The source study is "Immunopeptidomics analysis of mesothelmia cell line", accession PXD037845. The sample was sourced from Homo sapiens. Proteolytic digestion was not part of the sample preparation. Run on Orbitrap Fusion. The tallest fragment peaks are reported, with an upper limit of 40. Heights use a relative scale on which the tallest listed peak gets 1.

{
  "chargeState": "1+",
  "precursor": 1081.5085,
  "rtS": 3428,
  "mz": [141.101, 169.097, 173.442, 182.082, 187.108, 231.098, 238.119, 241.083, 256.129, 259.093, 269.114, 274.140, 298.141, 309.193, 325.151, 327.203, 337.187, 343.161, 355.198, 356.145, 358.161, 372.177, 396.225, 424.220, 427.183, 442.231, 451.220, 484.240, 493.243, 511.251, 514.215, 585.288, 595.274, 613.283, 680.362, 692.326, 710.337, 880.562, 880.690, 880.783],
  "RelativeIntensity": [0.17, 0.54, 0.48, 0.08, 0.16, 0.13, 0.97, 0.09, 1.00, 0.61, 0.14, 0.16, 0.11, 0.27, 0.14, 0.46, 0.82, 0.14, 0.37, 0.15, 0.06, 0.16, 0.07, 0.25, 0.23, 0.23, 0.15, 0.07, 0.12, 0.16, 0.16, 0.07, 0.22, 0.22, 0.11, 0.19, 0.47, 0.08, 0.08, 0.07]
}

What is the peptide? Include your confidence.
EEIPASVSSY
Confidence in the match: 99%

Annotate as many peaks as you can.
182.082 (y1) | 231.098 (a2) | 238.119 (internal PAS-18) | 256.129 (internal PAS) | 259.093 (b2) | 269.114 (y2) | 274.140 (internal SVS) | 355.198 (internal PASV) | 356.145 (y3) | 372.177 (b3) | 442.231 (internal PASVS) | 595.274 (y6-18) | 613.283 (y6) | 692.326 (y7-18) | 710.337 (y7)

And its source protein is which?
Forkhead box protein O4 (FOXO4, P98177), residues 283 to 292.